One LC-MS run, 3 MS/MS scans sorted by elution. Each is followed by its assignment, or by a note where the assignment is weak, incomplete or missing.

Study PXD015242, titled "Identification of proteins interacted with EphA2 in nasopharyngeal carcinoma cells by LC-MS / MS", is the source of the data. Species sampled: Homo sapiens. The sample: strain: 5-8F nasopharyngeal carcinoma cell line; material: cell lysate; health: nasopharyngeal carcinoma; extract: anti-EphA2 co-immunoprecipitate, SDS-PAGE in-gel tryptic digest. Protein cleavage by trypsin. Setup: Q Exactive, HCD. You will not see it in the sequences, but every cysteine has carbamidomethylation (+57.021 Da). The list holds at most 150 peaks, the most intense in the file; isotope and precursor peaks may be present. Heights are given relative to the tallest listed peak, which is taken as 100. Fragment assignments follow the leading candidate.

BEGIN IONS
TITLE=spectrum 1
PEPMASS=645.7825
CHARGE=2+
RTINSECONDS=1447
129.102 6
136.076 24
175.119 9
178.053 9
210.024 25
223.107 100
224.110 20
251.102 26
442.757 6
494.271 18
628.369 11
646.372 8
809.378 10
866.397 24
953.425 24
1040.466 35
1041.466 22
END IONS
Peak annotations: y1 175.119, y4 494.271, y7 809.378, y8 866.397, y9 953.425, y10 1040.466, b2 251.102, a2 223.107, immonium Y 136.076, a2 M+1 224.110, y10 M+1 1041.466
Top hit: SYSSGGE[Methyl]DGYVR
Reliability: moderate
Other candidates: SYSSGGED[Methyl]GYVR (very weak)

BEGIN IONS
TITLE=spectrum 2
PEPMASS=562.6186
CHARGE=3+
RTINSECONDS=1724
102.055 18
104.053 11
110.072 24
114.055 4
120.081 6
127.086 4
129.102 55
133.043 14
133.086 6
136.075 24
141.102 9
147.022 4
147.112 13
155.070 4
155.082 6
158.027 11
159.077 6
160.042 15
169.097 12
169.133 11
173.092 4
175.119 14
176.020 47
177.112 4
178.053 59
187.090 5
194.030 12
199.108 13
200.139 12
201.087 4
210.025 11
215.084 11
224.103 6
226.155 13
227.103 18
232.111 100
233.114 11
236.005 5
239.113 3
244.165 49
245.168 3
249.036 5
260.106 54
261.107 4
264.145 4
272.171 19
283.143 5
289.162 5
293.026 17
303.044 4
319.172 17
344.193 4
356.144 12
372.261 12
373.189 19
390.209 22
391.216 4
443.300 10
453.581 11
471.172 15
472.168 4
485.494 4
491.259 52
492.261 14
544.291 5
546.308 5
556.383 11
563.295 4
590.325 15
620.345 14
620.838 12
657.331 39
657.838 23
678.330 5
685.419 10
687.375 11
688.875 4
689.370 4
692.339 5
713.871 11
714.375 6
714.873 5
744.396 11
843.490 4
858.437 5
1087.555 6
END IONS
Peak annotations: y1 147.112, y2 244.165, y3 372.261, y4 443.300, y5 556.383, y8 843.490, y10 1087.555, y10++ 544.291, y12++ 657.331, y13++ 713.871, b2 260.106, b3 373.189, y1-H2O 129.102, y2-H2O 226.155, a1 133.043, a2 232.111, internal PEE 356.144, internal PEED 471.172, immonium E 102.055, a2 M+1 233.114, y2 M+1 245.168, b2 M+1 261.107, y12++ M+1 657.838, y13++ M+1 714.375, y13++ M+2 714.873
Top hit: CVLPEEDSGE[Methyl]LAKPK
Reliability: weak
Other candidates: CVLPEE[Methyl]DSGELAKPK (very weak); CVLPEED[Methyl]SGELAKPK (very weak)

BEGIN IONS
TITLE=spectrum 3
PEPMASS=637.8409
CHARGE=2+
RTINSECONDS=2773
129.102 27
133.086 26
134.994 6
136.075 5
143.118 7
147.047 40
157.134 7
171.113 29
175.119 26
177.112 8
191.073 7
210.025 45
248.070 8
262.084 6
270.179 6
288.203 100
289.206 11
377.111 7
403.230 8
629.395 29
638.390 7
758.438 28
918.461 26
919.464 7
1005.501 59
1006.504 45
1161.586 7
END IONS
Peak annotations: nothing assigned
Top hit: no reliable match